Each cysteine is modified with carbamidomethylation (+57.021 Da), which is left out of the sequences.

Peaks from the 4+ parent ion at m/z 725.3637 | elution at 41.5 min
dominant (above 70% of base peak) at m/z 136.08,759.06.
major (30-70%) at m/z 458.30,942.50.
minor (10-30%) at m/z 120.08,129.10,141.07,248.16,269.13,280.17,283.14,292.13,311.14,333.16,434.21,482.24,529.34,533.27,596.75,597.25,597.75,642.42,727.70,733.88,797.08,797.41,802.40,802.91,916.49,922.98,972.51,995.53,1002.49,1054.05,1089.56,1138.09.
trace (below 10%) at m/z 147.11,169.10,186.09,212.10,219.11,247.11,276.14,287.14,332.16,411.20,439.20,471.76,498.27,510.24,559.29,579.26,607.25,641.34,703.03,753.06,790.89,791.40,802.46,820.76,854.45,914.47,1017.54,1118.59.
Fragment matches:
- y20+++, 759.06
- immonium Y, 136.08
- b3, 292.13
- immonium F, 120.08
- y21+++ M+1, 797.41
- y20++, 1138.09
- YF-CO internal, 283.14
- y18++, 1054.05
- y13++, 733.88
- y21+++, 797.08
- y17++, 972.51
- y14++ M+1, 802.91
- y1-H2O, 129.10
- FAN internal, 333.16
- y9, 995.53
- y19++, 1089.56
- YF internal, 311.14
- a5, 482.24
- y16++, 922.98
- y14++, 802.40
- y1, 147.11
- y16-NH3++, 914.47
- AN internal, 186.09
- NP internal, 212.10
- y18+++, 703.03
- PA internal, 169.10
- b5, 510.24
- a4, 411.20
- b6-NH3, 607.25
- FA internal, 219.11
- y9++, 498.27
- b4, 439.20
- y22+++, 820.76
- PAY internal, 332.16
- PAYVQ internal, 559.29
Hits:
1. GAYFANPAYVQIHPTCIPVHGDKQSK | probable
Modifications: only the fixed ones
Elemental formula: C131H196N36O37S
Calculated mass: 2897.4283 Da
Apparently also in the isolation window: GTQFVSNASCTTNCLAPITK [z=3] - y2 248.16, b3 287.14, b4 434.21, y4 458.30, y5 529.34, b5 533.27, y6 642.42, y7 802.46, y8 916.49, y9 1017.54, y10 1118.59

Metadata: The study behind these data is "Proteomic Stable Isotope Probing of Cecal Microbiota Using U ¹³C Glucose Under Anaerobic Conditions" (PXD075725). Proteomic stable isotope probing was used to identify active members of mouse cecal microbiota that assimilate carbon from glucose. Cecal microbiota were incubated anaerobically in deoxygenated M9 medium with 100% U-13C glucose, and proteins were analysed by metaproteomics to measure 13C incorporation. Sample details: organism: mouse cecal microbiota; treatment: 100% U-13C glucose labelling; medium: deoxygenated M9 medium with 0.3 g/L sodium thioglycolate; setting: anaerobic incubation. Proteolytic enzyme: trypsin. Spectra were recorded on Orbitrap Fusion Lumos using HCD fragmentation.